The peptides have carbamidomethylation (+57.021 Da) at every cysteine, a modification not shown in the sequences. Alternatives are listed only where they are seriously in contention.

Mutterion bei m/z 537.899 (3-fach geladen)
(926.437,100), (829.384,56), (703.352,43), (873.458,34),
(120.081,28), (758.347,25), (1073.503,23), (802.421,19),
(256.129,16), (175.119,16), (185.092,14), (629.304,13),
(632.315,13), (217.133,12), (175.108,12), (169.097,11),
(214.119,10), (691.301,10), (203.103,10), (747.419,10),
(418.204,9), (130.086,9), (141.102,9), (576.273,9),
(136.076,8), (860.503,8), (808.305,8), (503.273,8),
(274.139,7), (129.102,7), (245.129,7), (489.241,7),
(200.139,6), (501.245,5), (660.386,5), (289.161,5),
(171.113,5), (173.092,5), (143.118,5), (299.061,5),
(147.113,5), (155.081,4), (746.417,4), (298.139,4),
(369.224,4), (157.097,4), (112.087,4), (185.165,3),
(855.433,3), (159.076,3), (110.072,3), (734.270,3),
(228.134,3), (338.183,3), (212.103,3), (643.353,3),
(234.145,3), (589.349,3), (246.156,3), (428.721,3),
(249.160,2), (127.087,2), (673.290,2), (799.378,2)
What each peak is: 175.119 is y1 | 289.161 is y2 | 418.204 is y3 | 489.241 is y4 | 576.273 is y5 | 691.301 is y6 | 808.305 is b8 | 673.290 is y6-18 | 185.165 is a2 | 112.087 is immonium R-17
First choice: VLGTSPEAIDSAENR with an iron(III) ion in place of three protons (+52.911 Da) (unlocalised) (0.40) / something unlisted (0.60)

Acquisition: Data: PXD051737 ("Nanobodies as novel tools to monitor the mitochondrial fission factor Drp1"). Biological source: Homo sapiens. Conditions of this sample: strain: HEK293; material: cell lysate pull-down (bound fraction); extract: nanotrap immunoprecipitation. Protease for the digest: trypsin. Instrument | Q Exactive HF. Charge deconvolution was applied to those fragments whose charge was readable.